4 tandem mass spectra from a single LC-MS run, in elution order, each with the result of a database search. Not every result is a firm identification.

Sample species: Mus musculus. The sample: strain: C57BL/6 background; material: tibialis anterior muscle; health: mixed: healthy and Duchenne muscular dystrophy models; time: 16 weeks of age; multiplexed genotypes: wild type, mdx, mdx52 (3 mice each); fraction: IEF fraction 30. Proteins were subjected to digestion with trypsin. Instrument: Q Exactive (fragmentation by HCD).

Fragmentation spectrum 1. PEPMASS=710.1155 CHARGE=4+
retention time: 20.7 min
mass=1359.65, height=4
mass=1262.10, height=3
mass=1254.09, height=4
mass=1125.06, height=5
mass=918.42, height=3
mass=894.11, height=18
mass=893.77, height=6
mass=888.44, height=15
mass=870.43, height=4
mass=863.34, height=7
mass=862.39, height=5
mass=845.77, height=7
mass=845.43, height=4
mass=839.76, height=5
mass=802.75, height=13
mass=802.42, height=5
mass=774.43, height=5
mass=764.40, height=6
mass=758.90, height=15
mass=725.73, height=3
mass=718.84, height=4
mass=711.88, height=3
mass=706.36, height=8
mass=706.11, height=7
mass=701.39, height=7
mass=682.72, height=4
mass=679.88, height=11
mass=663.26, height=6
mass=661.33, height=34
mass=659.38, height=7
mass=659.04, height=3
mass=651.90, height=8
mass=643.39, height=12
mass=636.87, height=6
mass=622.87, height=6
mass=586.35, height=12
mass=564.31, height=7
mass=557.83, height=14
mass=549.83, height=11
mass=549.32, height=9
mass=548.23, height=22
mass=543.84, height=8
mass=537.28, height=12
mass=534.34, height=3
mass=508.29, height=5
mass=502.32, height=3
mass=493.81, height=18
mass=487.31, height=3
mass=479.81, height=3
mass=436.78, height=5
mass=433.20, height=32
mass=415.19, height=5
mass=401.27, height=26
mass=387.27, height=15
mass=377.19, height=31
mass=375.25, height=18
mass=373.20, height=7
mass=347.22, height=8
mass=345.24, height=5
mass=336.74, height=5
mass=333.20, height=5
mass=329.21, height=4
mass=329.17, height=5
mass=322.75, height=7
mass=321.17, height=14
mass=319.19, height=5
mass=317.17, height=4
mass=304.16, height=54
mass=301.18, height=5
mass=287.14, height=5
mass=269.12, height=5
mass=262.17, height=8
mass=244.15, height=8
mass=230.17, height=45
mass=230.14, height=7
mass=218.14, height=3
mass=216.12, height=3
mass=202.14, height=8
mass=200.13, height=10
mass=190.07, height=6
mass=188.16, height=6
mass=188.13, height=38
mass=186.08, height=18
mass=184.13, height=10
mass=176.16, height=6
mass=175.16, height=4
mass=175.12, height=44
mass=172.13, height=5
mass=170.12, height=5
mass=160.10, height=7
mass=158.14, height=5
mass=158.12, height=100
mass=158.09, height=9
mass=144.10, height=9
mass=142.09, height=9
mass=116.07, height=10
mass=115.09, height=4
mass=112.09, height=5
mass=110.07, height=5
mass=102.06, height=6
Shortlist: no confident match

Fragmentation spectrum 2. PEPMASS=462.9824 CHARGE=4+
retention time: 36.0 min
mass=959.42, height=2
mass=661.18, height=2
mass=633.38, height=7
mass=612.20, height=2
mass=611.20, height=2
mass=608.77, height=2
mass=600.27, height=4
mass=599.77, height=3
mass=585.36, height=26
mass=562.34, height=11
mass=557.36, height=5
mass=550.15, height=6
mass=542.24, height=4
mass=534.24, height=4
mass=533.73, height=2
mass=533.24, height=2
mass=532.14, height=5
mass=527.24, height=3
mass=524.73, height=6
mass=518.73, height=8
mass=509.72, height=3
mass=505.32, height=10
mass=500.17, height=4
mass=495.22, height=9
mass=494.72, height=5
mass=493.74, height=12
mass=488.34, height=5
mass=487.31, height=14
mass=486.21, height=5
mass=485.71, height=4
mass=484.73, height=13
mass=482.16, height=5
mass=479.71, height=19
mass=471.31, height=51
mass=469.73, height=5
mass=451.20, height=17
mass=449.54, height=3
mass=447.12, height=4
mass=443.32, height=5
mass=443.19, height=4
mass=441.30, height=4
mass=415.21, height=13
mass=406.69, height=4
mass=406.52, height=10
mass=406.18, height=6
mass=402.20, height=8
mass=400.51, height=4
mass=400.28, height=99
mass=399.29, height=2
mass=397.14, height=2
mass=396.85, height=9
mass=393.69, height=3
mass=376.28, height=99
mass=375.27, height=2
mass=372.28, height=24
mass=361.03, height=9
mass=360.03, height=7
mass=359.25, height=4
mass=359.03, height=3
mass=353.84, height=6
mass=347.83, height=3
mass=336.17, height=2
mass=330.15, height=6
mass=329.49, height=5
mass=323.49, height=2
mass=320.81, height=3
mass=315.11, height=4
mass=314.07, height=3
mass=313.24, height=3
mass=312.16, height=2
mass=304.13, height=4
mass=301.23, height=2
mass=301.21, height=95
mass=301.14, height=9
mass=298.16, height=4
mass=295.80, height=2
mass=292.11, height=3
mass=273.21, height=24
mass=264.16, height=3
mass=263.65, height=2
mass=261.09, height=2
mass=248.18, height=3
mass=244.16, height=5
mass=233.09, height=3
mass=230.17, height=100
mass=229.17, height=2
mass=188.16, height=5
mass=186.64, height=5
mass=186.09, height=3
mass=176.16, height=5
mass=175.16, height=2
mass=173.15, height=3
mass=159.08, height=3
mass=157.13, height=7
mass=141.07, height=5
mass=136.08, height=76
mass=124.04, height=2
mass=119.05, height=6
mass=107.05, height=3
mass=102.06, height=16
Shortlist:
* (+229.16)-AVANYDSVEAGEK(+229.16), carrying a calcium ion in place of two protons (+37.947 Da) at an undetermined site, probability 0.90
Source protein: Peroxisomal multifunctional enzyme type 2 (Hsd17b4, P51660)
Organism: Mus musculus
Ion assignments:
imm E: 102.06
imm Y: 136.08
int AN: 186.09
whole tag: 230.17
y2-H2O++: 244.16
a1+: 273.21
b1+: 301.21
y1-NH3+: 359.25
a2+: 372.28
y1+: 376.28
b2+: 400.28
a3+: 443.32
b3+: 471.31
y7-H2O++: 484.73
y2-H2O+: 487.31
y7++: 493.74
y2+: 505.32
y8-H2O++: 542.24
a4+: 557.36
y3+: 562.34
b4+: 585.36
y4+: 633.38

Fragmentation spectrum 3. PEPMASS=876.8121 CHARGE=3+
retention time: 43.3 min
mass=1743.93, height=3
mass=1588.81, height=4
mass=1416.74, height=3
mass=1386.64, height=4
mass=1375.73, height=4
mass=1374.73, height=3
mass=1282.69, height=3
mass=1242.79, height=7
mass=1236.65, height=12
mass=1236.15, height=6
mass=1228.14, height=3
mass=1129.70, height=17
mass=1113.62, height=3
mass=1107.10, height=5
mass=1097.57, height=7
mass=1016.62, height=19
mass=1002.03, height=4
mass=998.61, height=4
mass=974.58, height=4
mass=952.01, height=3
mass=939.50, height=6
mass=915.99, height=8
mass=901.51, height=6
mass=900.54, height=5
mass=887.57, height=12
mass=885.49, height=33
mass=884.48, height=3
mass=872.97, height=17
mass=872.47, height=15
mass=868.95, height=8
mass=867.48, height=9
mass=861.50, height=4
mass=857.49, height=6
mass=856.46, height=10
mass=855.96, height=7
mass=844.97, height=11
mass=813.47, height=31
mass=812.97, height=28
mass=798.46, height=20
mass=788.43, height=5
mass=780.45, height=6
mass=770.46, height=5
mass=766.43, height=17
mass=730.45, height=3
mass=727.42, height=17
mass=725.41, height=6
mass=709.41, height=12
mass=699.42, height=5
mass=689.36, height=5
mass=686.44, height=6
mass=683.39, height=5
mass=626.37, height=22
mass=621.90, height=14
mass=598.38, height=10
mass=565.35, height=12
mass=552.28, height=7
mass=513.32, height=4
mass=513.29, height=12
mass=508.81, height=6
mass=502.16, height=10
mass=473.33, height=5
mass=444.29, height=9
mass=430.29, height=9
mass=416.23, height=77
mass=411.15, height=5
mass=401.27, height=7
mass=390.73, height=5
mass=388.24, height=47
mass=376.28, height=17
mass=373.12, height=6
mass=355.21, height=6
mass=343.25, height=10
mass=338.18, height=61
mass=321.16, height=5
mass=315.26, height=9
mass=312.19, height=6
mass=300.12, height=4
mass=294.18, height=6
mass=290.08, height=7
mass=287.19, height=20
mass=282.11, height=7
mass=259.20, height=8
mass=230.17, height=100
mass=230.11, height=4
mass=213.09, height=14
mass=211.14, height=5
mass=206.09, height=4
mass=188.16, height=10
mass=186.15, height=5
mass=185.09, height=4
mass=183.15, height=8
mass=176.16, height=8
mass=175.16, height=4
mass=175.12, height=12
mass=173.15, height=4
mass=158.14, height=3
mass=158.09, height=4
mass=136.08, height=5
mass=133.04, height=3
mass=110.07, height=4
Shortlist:
* (+229.16)-GEPLTASPDC(+57.02)EIIED(-18.01)GK(+229.16)K(+229.16), probability 0.90
Source protein: Titin (Ttn, A2ASS6)
Organism: Mus musculus
Ion assignments:
imm C(cam): 133.04
int PL-CO: 183.15
int SP: 185.09
int PL: 211.14
int PD: 213.09
whole tag: 230.17
a1+: 259.20
int SPD-H2O: 282.11
b1+: 287.19
int C(+57.02)E: 290.08
int PLT-H2O: 294.18
int SPD: 300.12
int PLT: 312.19
int PDC(+57.02): 373.12
y1+: 376.28
a2+: 388.24
b2+: 416.23
y4++: 444.29
int PDC(+57.02)E: 502.16
y5++: 508.81
b3+: 513.29
y6++: 565.35
a4+: 598.38
y7++: 621.90
b4+: 626.37
a5+: 699.42
b5-H2O+: 709.41
b5+: 727.42
y9++: 766.43
a6+: 770.46
b6-H2O+: 780.45
b6+: 798.46
a7+: 857.49
b7-H2O+: 867.48
y11++: 872.47
y11++ M+1: 872.97
b7+: 885.49
y4+: 887.57
y12++: 915.99
y5-H2O+: 998.61
y14++: 1002.03
y5+: 1016.62
b9+: 1097.57
y16++: 1107.10
y6+: 1129.70
y7+: 1242.79
b11+: 1386.64
y11+: 1743.93

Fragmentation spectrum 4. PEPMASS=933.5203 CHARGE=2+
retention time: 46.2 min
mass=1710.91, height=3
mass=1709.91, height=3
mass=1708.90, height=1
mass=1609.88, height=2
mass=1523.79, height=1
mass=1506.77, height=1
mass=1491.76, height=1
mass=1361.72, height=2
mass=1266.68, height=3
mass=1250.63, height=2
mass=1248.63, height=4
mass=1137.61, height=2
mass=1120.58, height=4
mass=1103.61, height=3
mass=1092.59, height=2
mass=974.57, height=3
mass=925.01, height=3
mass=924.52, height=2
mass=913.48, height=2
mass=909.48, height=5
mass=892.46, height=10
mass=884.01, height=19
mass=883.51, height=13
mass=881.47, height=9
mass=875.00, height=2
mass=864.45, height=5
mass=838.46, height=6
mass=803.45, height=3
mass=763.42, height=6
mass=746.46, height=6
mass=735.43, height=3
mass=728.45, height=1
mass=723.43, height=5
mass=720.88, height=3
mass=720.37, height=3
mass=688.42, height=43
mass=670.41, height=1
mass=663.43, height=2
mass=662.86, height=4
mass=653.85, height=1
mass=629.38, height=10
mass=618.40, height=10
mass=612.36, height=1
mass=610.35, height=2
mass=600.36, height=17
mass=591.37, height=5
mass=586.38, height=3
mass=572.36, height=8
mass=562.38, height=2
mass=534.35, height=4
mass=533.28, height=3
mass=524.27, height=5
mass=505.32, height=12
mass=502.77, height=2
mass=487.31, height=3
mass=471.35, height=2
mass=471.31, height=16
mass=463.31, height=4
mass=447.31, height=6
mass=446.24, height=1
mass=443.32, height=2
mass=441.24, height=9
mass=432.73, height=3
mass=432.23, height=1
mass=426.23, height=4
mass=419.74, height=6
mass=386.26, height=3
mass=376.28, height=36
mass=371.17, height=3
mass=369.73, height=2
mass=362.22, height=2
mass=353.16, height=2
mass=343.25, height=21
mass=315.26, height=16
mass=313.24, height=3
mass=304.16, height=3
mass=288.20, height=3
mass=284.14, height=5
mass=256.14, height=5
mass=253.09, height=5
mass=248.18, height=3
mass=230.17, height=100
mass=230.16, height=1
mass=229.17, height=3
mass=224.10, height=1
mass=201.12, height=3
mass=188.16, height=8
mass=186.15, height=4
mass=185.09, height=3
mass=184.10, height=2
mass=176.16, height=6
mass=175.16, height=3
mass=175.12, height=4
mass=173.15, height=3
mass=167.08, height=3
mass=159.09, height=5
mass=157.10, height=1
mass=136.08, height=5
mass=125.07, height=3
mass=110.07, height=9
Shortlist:
* (+229.16)-IQEYEK(+100.02)QLEK(+229.16), probability 0.90
Source protein: ATP synthase peripheral stalk subunit d, mitochondrial (Atp5pd, Q9DCX2)
Organism: Mus musculus
Ion assignments:
imm Y: 136.08
whole tag: 230.17
a1+: 315.26
b1+: 343.25
y1+: 376.28
a2+: 443.32
b2+: 471.31
y2-H2O+: 487.31
y2+: 505.32
a3+: 572.36
b3+: 600.36
y3+: 618.40
y4-H2O+: 728.45
a4+: 735.43
y4+: 746.46
b4+: 763.42
b5+: 892.46
parent-H2O++: 924.52
parent-NH3++: 925.01
y5+: 974.57
y6+: 1103.61
b6+: 1120.58
b7+: 1248.63
y7+: 1266.68
b8+: 1361.72
y9-NH3+: 1506.77
y9+: 1523.79